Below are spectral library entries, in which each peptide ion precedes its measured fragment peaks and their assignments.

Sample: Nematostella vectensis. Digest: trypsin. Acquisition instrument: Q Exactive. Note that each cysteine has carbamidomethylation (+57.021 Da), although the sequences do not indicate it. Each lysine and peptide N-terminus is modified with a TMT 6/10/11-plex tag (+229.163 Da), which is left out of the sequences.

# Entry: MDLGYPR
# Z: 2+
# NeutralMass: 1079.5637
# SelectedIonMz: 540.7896
# m/z	intensity	annotation
100.102	0.02
110.071	0.14
112.087	0.17	immonium R-NH3
113.071	0.03
115.086	0.15
116.070	0.05
132.069	0.02
136.075	0.50	immonium Y
140.081	0.20
157.108	0.03	y1-H2O+
158.092	0.20	y1-NH3+
158.135	0.02
175.118	0.42	y1+
176.159	0.07
185.103	0.02
188.159	0.07
210.123	0.02
212.139	0.11
230.149	0.04
230.169	0.39	whole tag
255.144	0.83	y2-NH3+
272.171	0.24	y2+
286.138	0.03	internal-DLG
319.108	0.03
321.154	0.02
333.214	0.10	a1+
338.181	0.02
361.209	0.13	b1+
376.274	0.02
378.236	0.02
404.252	0.06
418.207	0.06	y3-NH3+
435.234	0.03	y3+
476.236	0.73	b2+
492.257	0.12	y4+
527.794	0.03
531.782	0.03	precursor-H2O++
561.320	0.02	a3+
576.277	0.02
588.310	0.03	y5-NH3+
589.320	0.14	b3+
601.328	0.03
605.338	0.97	y5+
618.347	0.03	a4+
624.281	0.03
624.363	0.03
629.321	0.02
646.341	0.81	b4+
652.274	0.02
703.337	0.02	y6-NH3+
720.365	0.14	y6+
731.404	0.03
781.409	0.44	a5+
809.403	0.40	b5+
827.415	0.02
851.404	0.11
865.456	0.03
898.421	0.02
905.415	0.09
922.441	0.29
923.438	1.00
939.576	0.03
1038.548	0.02
1055.583	0.09
Chance of being right: 99%

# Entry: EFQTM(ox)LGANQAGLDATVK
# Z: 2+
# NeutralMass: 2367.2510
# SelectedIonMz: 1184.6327
# m/z	intensity	annotation
140.047	0.14
155.081	0.06
158.136	0.04
168.065	0.04
171.076	0.06
175.118	0.09
176.159	0.11
188.159	0.07
204.086	0.04
226.118	0.09
230.169	0.68	whole tag
248.180	0.04
284.123	0.04
307.104	0.05
311.206	0.04
329.238	0.04
331.217	0.14	a1+
359.212	0.31	b1+
376.274	0.52	y1+
381.176	0.06
433.296	0.04
473.327	0.04
475.343	0.17	y2+
478.285	0.13	a2+
506.280	0.17	b2+
549.321	0.10
576.390	0.15	y3+
606.344	0.08	a3+
634.338	0.27	b3+
647.427	0.48	y4+
653.381	0.07
675.314	0.08
707.391	0.07	a4+
717.372	0.04	b4-H2O+
735.384	0.18	b4+
762.454	0.12	y5+
818.422	0.14	b5-CH4SO+
845.416	0.04
865.960	0.04
875.535	0.04	y6+
882.419	0.09	b5+
931.505	0.13	b6-CH4SO+
932.567	0.16	y7+
936.497	0.08
988.528	0.09	b7-CH4SO+
995.500	0.05	b6+
1003.595	0.15	y8+
1059.563	0.08	b8-CH4SO+
1152.638	0.08
1173.611	0.06	b9-CH4SO+
1203.620	0.05
1245.696	0.05	y10+
1301.664	0.06	b10-CH4SO+
1373.749	0.11	y12+
1486.823	0.04
1543.831	0.05
1633.779	0.05
1657.812	0.04
2130.067	0.04
2147.084	0.05
2148.136	0.09
2287.255	0.13
2305.261	1.00
2351.226	0.04
Chance of being right: 99%

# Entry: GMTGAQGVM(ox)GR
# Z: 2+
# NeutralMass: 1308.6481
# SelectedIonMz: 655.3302
# m/z	intensity	annotation
100.086	0.02
112.086	0.01	immonium R-NH3
158.092	0.02	y1-NH3+
175.118	0.03	y1+
215.113	0.01	y2-NH3+
230.169	0.04	whole tag
232.139	0.02	y2+
258.119	0.02
273.142	0.03
287.190	0.02	b1+
298.150	0.02
324.171	0.01
390.235	0.01	a2+
416.711	0.03
418.230	0.02	b2+
519.278	0.01	b3+
576.299	0.02	b4+
647.335	0.03	b5+
727.381	0.01	y8-CH4SO+
747.399	0.01	a6+
775.393	0.03	b6+
828.428	0.02	y9-CH4SO+
832.414	0.06	b7+
903.487	0.08	a8+
931.484	0.03	b8+
959.468	0.01	y10-CH4SO+
1016.490	0.02
1070.503	0.01
1087.527	0.09
1151.525	0.01
1160.600	0.01
1201.626	0.02
1227.641	0.02
1245.651	1.00
1294.626	0.03
Chance of being right: 99%

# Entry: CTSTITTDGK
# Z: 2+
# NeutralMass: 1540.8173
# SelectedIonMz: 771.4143
# m/z	intensity	annotation
110.071	0.03
136.075	0.03
138.054	0.05
140.046	0.37
150.054	0.03
158.135	0.04
164.046	0.06
168.065	0.09
175.118	0.05
176.159	0.22
182.057	0.03
188.159	0.12
204.086	0.03
230.169	1.00	whole tag
248.180	0.04
266.077	0.05
270.107	0.03
284.088	0.04
289.093	0.04
307.103	0.08
325.115	0.04
343.253	0.04
355.193	0.05
358.227	0.04
362.204	0.17	a1+
369.208	0.04
376.274	0.11	y1+
390.199	0.27	b1+
415.249	0.11
433.295	0.92	y2+
463.252	0.05	a2+
491.246	0.12	b2+
548.322	0.11	y3+
550.281	0.04	a3+
578.277	0.10	b3+
579.359	0.03
635.298	0.03
649.368	0.12	y4+
651.330	0.07	a4+
661.315	0.06	b4-H2O+
671.327	0.03
679.325	0.28	b4+
749.399	0.16
764.416	0.06	a5+
774.396	0.06	b5-H2O+
792.409	0.20	b5+
830.492	0.05
863.501	0.09	y6+
893.455	0.12	b6+
964.546	0.08	y7+
976.489	0.04	b7-H2O+
994.501	0.04	b7+
1051.576	0.09	y8+
1065.498	0.03
1109.529	0.35	b8+
1152.624	0.12	y9+
1184.557	0.03
1245.771	0.04
1312.654	0.11
1340.663	0.05
1366.677	0.11
1383.692	0.19
1384.689	0.59
1523.803	0.09
Chance of being right: 99%

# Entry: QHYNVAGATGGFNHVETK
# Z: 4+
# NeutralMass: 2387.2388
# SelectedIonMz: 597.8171
# m/z	intensity	annotation
110.071	0.35	immonium H
120.081	0.06	immonium F
136.075	0.54	immonium Y
169.096	0.02
186.123	0.06	internal-NV-CO
209.139	0.03	internal-HV-CO
214.118	0.02	internal-NV
230.169	0.12	whole tag
233.091	0.02
237.134	0.03	internal-HV
252.108	0.03	internal-NH
262.117	0.02	internal-FN
278.112	0.07	internal-YN
305.678	0.02
330.232	0.02	a1+
337.149	0.03
358.227	0.14	b1+
376.274	0.11	y1+
386.198	0.02
421.750	0.06	y5++
467.291	0.23	a2+
477.322	0.17	y2+
495.286	0.60	b2+
588.354	0.04	y3-H2O+
606.364	0.35	y3+
614.265	0.02
630.354	0.09	a3+
658.348	0.25	b3+
675.376	0.03
705.431	0.21	y4+
727.369	0.08
742.324	0.02
744.396	0.16	a4+
746.376	0.03
754.382	0.02	b4-H2O+
772.391	1.00	b4+
826.438	0.10
842.490	0.07	y5+
843.462	0.16	a5+
853.444	0.02	b5-H2O+
859.459	0.02
871.459	0.19	b5+
897.475	0.03
922.479	0.02
925.469	0.02	b6-NH3+
939.505	0.02	y6-NH3+
942.496	0.06	b6+
956.533	0.06	y6+
982.490	0.02	b7-NH3+
999.517	0.07	b7+
1038.583	0.02
1070.553	0.02	b8+
1103.598	0.02	y7+
1160.621	0.02	y8+
1200.618	0.03	y9-NH3+
1217.643	0.07	y9+
1285.642	0.02	b11+
1301.666	0.02	y10-NH3+
1318.690	0.06	y10+
1389.729	0.03	y11+
1428.737	0.02	y12-H2O+
1446.748	0.08	y12+
1500.765	0.03	y13-NH3+
1517.784	0.08	y13+
Chance of being right: 99%